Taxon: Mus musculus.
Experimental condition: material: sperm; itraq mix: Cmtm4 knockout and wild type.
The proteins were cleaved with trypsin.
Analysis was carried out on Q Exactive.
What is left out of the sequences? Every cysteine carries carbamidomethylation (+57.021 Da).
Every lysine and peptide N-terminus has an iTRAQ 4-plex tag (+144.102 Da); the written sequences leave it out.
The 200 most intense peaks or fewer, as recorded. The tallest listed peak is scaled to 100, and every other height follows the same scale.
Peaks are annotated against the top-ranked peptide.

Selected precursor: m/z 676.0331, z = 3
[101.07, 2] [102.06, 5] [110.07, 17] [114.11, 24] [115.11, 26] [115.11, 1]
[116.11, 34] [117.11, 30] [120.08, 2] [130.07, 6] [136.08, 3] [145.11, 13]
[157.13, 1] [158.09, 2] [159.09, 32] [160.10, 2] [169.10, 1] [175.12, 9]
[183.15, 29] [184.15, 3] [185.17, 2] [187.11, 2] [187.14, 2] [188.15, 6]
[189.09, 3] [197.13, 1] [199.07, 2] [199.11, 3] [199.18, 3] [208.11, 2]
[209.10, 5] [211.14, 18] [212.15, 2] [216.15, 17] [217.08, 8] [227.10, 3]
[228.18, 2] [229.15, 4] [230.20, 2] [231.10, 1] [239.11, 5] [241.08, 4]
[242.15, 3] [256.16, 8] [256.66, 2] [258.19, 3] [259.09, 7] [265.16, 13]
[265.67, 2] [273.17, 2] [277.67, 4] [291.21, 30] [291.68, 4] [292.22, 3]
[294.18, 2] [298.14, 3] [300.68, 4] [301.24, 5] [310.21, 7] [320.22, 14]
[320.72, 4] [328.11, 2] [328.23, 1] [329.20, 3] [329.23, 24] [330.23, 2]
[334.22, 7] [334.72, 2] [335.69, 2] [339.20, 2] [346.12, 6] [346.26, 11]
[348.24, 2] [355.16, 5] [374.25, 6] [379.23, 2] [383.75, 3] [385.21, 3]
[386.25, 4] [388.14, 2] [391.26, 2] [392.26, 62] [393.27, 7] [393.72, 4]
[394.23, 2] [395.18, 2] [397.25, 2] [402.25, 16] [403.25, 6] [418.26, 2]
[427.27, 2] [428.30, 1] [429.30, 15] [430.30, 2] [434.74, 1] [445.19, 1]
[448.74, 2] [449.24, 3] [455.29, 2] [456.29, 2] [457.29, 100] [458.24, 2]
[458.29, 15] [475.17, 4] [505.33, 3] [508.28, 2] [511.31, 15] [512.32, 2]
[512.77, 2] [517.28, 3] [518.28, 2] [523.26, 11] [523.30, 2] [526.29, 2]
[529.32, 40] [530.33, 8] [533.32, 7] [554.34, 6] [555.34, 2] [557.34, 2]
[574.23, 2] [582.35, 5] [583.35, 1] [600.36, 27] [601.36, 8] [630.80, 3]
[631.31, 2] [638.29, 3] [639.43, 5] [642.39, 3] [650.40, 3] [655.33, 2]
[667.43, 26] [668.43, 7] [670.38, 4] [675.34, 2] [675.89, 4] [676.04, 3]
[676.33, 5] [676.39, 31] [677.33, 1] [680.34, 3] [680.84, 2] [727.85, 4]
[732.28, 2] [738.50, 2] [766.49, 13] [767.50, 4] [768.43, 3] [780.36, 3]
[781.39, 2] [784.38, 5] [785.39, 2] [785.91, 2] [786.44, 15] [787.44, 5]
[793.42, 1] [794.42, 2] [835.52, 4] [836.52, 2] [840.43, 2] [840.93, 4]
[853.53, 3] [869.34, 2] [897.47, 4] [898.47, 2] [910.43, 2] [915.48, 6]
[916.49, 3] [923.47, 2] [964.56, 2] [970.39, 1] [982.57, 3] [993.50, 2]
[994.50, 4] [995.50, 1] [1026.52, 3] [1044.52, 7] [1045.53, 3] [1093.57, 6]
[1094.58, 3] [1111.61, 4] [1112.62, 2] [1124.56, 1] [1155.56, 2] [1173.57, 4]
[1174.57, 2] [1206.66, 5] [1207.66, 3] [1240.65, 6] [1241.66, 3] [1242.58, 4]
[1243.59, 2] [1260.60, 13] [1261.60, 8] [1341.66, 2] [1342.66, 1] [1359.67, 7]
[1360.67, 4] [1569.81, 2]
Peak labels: 101.07 immonium Q, 102.06 immonium E, 110.07 immonium H, 114.11 reporter, 115.11 reporter, 115.11 reporter, 116.11 reporter, 117.11 reporter, 145.11 whole tag, 159.09 immonium W, 160.10 immonium W iso1, 169.10 VS-H2O internal, 183.15 PI-CO internal, 184.15 PI-CO internal iso1, 187.11 VS internal, 188.15 a1, 189.09 SE-CO internal, 199.07 SE-H2O internal, 209.10 AH internal, 211.14 PI internal, 212.15 PI internal iso1, 216.15 b1, 217.08 SE internal, 231.10 EE-CO internal, 239.11 HT internal, 241.08 EE-H2O internal, 242.15 LQ internal, 256.16 y3-H2O(2+), 256.66 y3-H2O(2+) iso1, 259.09 EE internal, 265.16 y3(2+), 265.67 y3(2+) iso1, 291.21 y1, 291.68 y4-H2O(2+), 292.22 y1 iso1, 300.68 y4(2+), 301.24 a2, 310.21 PIV internal, 328.11 SEE-H2O internal, 329.23 b2, 330.23 b2 iso1, 339.20 LQP internal, 346.12 SEE internal, 374.25 y2-H2O, 385.21 y5-NH3(2+), 388.14 EEE internal, 392.26 y2, 393.27 y2 iso1, 393.72 y5(2+), 394.23 y5(2+) iso1, 395.18 WAH internal, 397.25 PIVS internal, 429.30 a3, 430.30 a3 iso1, 445.19 VSEE internal, 449.24 y6-H2O(2+), 457.29 b3, 458.24 y6(2+), 458.29 b3 iso1, 475.17 SEEE internal, 511.31 y3-H2O, 512.32 y3-H2O iso1, 526.29 PIVSE internal, 529.32 y3, 530.33 y3 iso1, 554.34 b4, 555.34 b4 iso1, 582.35 y4-H2O, 583.35 y4-H2O iso1, 600.36 y4, 601.36 y4 iso1, 630.80 y9(2+), 631.31 y9(2+) iso1, 639.43 a5, 650.40 b5-NH3, 655.33 PIVSEE internal, 667.43 b5, 668.43 b5 iso1, 676.04 prec(3+), 680.34 y10(2+), 680.84 y10(2+) iso1, 738.50 a6, 766.49 b6, 767.50 b6 iso1, 768.43 y5-H2O, 786.44 y5, 787.44 y5 iso1, 835.52 b7-H2O, 836.52 b7-H2O iso1, 840.43 y13-H2O(2+), 840.93 y13-H2O(2+) iso1, 853.53 b7, 897.47 y6-H2O, 898.47 y6-H2O iso1, 915.48 y6, 916.49 y6 iso1, 964.56 b8-H2O, 982.57 b8, 1026.52 y7-H2O, 1044.52 y7, 1045.53 y7 iso1, 1111.61 b9, 1112.62 b9 iso1, 1155.56 y8-H2O, 1173.57 y8, 1174.57 y8 iso1, 1240.65 b10, 1241.66 b10 iso1, 1242.58 y9-H2O, 1243.59 y9-H2O iso1, 1260.60 y9, 1261.60 y9 iso1, 1341.66 y10-H2O, 1342.66 y10-H2O iso1, 1359.67 y10, 1360.67 y10 iso1, 1569.81 y12
Best candidate: ALQPIVSEEEWAHTK (99%)
Theoretical neutral mass: 2025.0775 Da
Backbone bonds with an ion: 14 of 14
Protein match: Carnitine O-acetyltransferase (Crat, P47934)
Position in protein: 53-67
Protein's organism: Mus musculus
Neutral mass: 2025.077 Da